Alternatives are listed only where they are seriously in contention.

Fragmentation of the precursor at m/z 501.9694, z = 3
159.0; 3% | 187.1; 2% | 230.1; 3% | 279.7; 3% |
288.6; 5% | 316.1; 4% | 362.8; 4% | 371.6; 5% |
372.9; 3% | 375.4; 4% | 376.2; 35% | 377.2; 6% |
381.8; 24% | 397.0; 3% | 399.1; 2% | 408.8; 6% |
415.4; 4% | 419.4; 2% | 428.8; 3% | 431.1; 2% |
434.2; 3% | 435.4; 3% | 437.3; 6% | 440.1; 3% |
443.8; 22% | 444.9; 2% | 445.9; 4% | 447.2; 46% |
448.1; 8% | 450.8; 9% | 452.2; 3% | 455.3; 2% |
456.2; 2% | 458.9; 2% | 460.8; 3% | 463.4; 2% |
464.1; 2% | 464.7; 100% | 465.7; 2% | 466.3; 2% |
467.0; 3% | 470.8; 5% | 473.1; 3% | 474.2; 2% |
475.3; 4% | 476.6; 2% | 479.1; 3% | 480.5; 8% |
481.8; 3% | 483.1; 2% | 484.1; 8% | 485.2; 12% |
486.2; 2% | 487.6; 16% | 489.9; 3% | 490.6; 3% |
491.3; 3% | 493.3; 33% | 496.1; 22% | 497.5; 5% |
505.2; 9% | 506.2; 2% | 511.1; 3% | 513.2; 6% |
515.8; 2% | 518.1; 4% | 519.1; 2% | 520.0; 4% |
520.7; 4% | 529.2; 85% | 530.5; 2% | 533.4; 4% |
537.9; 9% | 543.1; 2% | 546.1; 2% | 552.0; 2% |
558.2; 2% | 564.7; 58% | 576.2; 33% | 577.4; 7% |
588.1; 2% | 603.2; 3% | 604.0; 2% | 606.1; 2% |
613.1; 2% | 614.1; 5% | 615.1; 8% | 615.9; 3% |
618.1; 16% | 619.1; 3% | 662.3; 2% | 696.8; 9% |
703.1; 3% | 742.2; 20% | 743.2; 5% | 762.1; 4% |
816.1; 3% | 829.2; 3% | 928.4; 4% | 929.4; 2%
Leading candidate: [TMT6plex]-AVITQWEAK[TMT6plex]
Match probability: 0.99
Other candidates: none
Calculated monoisotopic mass: 1502.8863 Da
Bonds covered: 5 of 8
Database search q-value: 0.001
Protein's organism: Mus musculus
Measured neutral mass: 1502.886 Da
Marked peaks: b6^2+ at 464.7, b7^2+ at 529.2, b8^2+ at 564.7, y2 at 447.2, y1 at 376.2, y3 at 576.2, y4^2+ at 381.8, b5 at 742.2, y6-H2O^2+ or y6-NH3^2+ at 487.6, a3 at 485.2, y2 isotope at 448.1, y3 isotope at 577.4, y1 isotope at 377.2, b3 at 513.2, b5 isotope at 743.2, b6 at 928.4, Imm-W at 159.0, b6 isotope at 929.4

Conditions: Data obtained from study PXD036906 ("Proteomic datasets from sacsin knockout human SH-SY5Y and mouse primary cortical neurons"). The sample was prepared from Mus musculus. The protease used was trypsin. Fragmentation type: CID. MS2 resolution: low (0.5 m/z tolerance).